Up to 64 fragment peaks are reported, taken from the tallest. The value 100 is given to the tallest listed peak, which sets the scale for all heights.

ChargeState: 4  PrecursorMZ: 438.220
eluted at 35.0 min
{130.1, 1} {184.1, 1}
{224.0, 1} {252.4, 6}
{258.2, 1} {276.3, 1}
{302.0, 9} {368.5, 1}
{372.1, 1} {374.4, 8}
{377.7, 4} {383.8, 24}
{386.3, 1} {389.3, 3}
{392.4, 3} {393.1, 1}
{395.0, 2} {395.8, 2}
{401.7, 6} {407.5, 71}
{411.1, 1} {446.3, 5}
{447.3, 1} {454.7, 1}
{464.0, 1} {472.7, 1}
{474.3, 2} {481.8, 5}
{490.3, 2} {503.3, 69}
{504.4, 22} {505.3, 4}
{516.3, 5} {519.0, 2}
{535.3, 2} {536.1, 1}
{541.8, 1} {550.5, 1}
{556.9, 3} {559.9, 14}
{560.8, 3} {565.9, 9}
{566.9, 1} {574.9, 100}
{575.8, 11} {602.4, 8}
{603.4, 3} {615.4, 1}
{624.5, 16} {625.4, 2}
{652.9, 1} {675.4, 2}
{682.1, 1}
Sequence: KN[Deamidated]TEKEGSSWVGGIEK
Confidence: highly likely
Molecular formula: C75H120N20O28
Theoretical neutral mass: 1748.8581 Da
Explained intensity: 61%
Bonds covered: 5 of 15
Protein: Polyhydroxyalkanoate granule-associated protein GA2 (PP_5007, Q88D21)
Position in protein: 5-20
Organism: Pseudomonas putida
Precursor neutral mass: 1748.851 Da
Order not shown by the fragments: K1-E4, K5-W10, I14-K16
Interpreted peaks:
574.9 → y11 2+ or b10 2+
503.3 → y5
383.8 → b10 3+
504.4 → y5 iso1
624.5 → b11 2+
302.0 → b5 2+ or y6 2+
565.9 → b10-H2O 2+ or y11-H2O 2+
602.4 → y6 or b5
252.4 → y5 2+
446.3 → y4
389.3 → y3
474.3 → b4
447.3 → y4 iso1

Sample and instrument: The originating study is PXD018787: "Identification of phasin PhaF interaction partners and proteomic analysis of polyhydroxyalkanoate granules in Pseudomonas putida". organism=Pseudomonas putida KT2440. Conditions of this sample: strain: KT2440; material: soluble cell lysate, Ni-Sepharose eluate; treatment: His6-PhaF bait pull-down; medium: M63 nitrogen-limited minimal medium with 15 mM sodium octanoate; time: 24 hours; extract: Ni-Sepharose affinity elution. The digest was prepared with trypsin. How were the spectra acquired? On LTQ Orbitrap Velos, using CID. The fragment scans are low resolution (about ±0.5 m/z).